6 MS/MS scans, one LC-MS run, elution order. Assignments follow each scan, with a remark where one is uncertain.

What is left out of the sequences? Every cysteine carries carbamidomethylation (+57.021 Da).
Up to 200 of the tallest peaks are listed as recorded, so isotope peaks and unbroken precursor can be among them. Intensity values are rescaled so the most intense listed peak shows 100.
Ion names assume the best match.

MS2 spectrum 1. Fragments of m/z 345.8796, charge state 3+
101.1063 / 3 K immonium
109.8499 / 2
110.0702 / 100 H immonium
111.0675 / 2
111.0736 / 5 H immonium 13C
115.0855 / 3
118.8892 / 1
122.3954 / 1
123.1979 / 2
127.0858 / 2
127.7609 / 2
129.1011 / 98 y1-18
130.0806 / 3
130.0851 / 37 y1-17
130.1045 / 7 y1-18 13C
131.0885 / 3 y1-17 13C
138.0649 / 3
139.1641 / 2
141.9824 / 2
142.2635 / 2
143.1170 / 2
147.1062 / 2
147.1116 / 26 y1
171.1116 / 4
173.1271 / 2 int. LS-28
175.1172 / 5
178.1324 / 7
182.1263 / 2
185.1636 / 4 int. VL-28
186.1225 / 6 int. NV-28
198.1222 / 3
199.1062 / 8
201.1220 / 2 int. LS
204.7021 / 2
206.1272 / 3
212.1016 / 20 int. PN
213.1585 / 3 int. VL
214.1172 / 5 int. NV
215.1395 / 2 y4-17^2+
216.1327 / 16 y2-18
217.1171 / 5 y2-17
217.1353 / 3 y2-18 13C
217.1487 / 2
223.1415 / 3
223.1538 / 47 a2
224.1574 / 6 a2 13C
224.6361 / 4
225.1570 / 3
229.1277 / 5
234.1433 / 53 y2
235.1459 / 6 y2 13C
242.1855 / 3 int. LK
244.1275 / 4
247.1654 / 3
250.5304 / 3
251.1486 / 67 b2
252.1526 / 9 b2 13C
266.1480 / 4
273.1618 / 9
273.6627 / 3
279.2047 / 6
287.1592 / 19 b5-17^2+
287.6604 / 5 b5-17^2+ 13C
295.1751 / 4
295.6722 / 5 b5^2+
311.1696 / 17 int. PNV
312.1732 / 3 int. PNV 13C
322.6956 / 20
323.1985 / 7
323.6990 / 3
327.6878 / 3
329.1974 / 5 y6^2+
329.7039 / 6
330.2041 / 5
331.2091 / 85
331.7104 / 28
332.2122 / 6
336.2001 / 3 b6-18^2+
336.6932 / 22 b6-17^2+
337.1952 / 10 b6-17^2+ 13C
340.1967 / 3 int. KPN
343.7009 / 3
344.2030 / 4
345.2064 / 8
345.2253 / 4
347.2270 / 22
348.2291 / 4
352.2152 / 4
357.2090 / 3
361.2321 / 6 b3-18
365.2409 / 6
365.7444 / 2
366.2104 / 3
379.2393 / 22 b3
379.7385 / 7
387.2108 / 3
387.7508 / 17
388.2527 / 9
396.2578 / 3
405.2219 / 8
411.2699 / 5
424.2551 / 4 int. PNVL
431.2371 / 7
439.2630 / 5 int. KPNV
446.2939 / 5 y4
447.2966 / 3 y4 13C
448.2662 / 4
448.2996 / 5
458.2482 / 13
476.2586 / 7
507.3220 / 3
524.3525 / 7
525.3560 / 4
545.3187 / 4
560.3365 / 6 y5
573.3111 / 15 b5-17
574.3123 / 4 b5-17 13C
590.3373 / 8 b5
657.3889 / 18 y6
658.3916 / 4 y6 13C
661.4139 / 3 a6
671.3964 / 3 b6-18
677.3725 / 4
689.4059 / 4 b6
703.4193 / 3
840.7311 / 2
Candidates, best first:
* HLKPNVLSK | secure
Mods: none | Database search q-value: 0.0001

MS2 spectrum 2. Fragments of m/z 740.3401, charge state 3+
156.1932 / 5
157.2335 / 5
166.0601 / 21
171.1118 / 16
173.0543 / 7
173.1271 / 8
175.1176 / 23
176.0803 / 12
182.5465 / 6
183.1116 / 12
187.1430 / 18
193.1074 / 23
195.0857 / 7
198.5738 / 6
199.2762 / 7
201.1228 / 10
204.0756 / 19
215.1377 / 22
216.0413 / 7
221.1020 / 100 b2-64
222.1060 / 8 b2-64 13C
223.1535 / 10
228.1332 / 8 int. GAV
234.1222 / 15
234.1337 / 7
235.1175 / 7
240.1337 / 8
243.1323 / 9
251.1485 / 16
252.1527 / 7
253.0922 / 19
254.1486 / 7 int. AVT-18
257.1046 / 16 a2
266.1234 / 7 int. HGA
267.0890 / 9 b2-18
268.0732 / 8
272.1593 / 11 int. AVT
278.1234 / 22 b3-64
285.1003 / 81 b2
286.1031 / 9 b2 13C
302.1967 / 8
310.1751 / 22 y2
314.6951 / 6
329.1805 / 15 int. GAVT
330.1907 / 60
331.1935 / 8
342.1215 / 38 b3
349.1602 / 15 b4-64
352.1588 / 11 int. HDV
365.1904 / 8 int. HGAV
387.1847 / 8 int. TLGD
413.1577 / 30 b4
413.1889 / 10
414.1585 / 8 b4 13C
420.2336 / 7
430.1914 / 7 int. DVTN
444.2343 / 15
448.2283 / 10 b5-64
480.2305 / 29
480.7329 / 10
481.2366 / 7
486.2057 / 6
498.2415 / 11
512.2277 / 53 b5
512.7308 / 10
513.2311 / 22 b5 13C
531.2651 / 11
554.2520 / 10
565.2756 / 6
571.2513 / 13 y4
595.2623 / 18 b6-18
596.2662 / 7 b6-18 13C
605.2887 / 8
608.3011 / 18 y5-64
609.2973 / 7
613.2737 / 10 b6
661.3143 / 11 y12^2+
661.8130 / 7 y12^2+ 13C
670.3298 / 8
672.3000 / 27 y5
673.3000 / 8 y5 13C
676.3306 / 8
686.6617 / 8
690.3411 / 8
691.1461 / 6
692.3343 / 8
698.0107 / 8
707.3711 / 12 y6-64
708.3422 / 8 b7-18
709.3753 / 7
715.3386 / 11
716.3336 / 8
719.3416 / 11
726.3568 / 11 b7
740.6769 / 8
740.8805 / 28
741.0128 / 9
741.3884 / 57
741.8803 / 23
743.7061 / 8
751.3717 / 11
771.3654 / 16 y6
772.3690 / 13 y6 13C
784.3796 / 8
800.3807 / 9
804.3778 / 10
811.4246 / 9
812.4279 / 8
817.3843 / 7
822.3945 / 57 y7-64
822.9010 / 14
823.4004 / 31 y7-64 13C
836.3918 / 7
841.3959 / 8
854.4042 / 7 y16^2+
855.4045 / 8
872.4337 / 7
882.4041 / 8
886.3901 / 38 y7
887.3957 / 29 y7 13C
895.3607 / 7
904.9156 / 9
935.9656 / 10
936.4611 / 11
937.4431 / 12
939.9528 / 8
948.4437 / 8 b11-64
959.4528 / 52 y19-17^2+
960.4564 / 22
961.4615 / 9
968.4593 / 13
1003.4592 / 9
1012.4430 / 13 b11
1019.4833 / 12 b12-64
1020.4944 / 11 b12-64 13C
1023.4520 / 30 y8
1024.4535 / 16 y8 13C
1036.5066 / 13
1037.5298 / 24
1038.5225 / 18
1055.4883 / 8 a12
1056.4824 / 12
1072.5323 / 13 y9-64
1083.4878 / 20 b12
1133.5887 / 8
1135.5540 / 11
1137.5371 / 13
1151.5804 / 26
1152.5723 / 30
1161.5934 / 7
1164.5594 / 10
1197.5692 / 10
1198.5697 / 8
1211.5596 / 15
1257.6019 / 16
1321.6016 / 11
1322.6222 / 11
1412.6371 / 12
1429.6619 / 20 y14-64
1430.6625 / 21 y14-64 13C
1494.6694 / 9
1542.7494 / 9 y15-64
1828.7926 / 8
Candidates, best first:
* M(+15.99)HGAVTLGDGGALHDVTNM(+15.99)YK | secure
Mods: oxidation on M1 and oxidation on M19 | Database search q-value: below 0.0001

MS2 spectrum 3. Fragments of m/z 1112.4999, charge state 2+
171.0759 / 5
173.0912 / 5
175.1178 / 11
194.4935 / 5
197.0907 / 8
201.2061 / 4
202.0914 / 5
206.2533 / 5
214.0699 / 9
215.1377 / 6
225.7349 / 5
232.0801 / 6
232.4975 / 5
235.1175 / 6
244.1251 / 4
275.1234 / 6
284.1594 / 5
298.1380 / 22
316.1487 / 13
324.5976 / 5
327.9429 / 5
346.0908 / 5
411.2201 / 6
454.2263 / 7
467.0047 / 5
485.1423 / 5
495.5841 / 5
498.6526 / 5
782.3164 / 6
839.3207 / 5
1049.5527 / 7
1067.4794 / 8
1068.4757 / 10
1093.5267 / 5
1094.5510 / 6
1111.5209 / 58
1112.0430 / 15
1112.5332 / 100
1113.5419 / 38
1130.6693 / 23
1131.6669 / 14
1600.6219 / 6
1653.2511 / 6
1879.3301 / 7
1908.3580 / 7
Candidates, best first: none found

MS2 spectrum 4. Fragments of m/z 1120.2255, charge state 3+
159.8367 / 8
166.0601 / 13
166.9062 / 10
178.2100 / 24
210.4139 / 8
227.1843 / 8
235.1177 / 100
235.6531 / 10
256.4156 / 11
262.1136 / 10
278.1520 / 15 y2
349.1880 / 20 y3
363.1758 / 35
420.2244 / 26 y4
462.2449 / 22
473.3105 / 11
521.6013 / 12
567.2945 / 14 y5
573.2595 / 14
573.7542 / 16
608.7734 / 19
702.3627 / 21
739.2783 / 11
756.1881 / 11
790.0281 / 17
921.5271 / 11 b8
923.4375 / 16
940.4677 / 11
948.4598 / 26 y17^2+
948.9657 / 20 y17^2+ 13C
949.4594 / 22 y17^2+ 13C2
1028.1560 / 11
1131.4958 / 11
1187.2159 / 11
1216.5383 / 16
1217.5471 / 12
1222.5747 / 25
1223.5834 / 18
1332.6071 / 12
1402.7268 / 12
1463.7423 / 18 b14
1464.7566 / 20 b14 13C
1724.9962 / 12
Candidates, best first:
* IKPHQVFAAGDLADPHGTHEVCLNAIFAAMK | uncertain

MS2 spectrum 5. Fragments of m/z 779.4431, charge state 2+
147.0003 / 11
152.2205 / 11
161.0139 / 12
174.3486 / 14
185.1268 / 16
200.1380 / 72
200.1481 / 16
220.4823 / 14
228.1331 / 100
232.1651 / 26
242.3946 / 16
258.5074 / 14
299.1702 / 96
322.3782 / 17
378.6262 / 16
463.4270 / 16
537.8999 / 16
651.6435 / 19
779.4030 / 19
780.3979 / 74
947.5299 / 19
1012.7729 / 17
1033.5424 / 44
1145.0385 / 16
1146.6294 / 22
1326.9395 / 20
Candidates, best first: not identified

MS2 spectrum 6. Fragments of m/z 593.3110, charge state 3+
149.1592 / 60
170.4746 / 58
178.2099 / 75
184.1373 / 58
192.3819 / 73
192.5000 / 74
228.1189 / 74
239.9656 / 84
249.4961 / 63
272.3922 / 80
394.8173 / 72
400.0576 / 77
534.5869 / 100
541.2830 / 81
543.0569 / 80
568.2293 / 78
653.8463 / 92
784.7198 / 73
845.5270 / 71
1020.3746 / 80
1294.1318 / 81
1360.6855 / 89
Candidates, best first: not identified

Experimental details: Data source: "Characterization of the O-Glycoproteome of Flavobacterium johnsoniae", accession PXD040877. Organism(s): Flavobacterium johnsoniae UW101. Experimental condition: strain: UW101; material: soluble fraction; extract: SDS-PAGE gel bands, trypsin digest. The peptides come from proteins digested with trypsin. The experiment used Orbitrap Fusion Lumos as its mass spectrometer.